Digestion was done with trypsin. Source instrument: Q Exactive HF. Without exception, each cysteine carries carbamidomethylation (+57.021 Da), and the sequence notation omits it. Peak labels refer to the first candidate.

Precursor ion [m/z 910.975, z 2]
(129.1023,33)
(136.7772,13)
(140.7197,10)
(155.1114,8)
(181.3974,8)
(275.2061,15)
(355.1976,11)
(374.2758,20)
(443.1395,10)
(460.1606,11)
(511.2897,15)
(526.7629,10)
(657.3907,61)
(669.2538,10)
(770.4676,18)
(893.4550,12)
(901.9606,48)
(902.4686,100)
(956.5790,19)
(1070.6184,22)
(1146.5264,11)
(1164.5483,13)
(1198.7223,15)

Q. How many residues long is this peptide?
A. Its length is 16 residues.

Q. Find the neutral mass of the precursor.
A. 1819.935 Da [(m/z − 1.00728) × 2].

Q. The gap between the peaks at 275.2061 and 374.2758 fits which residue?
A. The residue mass of valine (V) is 99.0684, which matches the gap of 99.0697.

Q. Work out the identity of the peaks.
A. 129.10 = y1-H2O | 275.21 = y2 | 374.28 = y3 | 443.14 = b4-NH3 | 460.16 = b4 | 511.29 = int PADVK | 657.39 = y6 | 770.47 = y7 | 901.96 = parent-H2O(2+) | 902.47 = parent-NH3(2+) | 956.58 = y9 | 1070.62 = y10 | 1146.53 = b10-H2O | 1164.55 = b10 | 1198.72 = y11

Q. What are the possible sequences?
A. QSDEYKNSVLPADVKK 99%

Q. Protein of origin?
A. Transketolase (BATR1942_06975, A0ABM5LWU4), residues 594 to 609.